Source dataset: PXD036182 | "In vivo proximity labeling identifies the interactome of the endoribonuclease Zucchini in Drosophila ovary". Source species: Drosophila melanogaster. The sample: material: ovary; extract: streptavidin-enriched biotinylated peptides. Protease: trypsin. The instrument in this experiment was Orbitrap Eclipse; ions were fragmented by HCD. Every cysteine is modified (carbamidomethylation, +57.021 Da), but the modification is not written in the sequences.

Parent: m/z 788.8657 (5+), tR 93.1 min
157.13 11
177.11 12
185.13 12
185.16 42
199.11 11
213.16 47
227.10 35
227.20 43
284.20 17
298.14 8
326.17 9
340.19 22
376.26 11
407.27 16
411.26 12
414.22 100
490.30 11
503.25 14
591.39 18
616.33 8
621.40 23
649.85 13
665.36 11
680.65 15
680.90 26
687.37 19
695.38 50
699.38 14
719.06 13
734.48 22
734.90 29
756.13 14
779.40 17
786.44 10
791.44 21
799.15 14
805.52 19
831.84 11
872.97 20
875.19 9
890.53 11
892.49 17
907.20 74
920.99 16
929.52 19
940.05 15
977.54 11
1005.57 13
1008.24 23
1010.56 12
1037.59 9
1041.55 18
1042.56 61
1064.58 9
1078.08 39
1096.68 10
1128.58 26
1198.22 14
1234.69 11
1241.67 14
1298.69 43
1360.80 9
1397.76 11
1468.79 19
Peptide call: LAPPLVTLLSSEPEVQYVALRNINLIVQKRPDILK, 60%; or anything else, 40%
Fragment ions: 157.13: a2 | 185.13: b2 | 490.30: y8-H2O(2+) | 591.39: b6 | 756.13: y19(3+) | 805.52: b8 | 831.84: y21(3+) | 907.20: y23(3+) | 1008.24: y26(3+) | 1096.68: y9
Probable co-eluting peptide: IVAPELYIAVGISGAIQHLAGM[+15.9949]K, charge 3, m/z 789.77; its peaks: 213.16: b2 | 284.20: b3 | 786.44: b7 | 1041.55: y10 | 1128.58: y11 | 1241.67: y12 | 1298.69: y13 | 1397.76: y14 | 1468.79: y15